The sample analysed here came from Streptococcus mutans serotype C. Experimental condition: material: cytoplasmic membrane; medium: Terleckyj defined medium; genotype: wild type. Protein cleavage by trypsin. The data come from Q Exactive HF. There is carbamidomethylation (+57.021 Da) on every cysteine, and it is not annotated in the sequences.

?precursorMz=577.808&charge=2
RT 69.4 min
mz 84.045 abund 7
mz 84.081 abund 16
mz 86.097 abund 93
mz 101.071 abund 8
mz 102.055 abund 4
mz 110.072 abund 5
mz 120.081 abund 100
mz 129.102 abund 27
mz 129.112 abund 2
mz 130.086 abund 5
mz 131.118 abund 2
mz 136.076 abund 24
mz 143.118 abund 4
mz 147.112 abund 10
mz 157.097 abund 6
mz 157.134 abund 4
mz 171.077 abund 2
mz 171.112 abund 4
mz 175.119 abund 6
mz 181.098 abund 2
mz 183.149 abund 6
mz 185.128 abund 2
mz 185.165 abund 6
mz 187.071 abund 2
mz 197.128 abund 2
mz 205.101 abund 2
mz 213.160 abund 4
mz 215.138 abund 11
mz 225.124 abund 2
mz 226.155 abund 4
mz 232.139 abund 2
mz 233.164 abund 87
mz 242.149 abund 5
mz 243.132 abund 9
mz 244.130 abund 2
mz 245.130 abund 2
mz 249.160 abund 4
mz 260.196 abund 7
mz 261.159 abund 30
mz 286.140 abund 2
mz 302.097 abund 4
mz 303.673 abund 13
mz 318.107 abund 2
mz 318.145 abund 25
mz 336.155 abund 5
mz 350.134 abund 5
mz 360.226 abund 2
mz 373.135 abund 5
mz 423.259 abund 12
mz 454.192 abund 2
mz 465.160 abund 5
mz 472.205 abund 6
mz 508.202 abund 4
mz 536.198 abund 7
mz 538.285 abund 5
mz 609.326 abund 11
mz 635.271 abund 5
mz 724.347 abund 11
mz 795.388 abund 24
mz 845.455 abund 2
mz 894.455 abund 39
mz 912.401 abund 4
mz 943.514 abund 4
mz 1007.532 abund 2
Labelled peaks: y1 +K = 147.112; y2 +L = 260.196; y3 +Y = 423.259; y4 +D = 538.285; y5 +A = 609.326; y6 +D = 724.347; y7 +A = 795.388; y8 +V = 894.455; y9 +I = 1007.532; b2 +FI = 261.159; b3 +V = 360.226; y1-H2O = 129.102; y1-NH3 = 130.086; a2 = 233.164; int(VA-CO) = 143.118; int(VA) = 171.112; int(IV-CO) = 185.165; int(AD) = 187.071; int(IV) = 213.160; int(VAD) = 286.140; int(DAD) = 302.097; int(ADY) = 350.134; int(ADAD) = 373.135; int(DADY) = 465.160; immonium K-NH3 = 84.081; immonium L/I = 86.097; immonium F = 120.081; immonium Y = 136.076
Plausible peptides: {"FIVADADYLK": "99%"}
Molecular formula: C55H83N11O16
Theoretical neutral mass: 1153.6019 Da
Explained intensity: 76%
Cleavages seen: 9 of 9
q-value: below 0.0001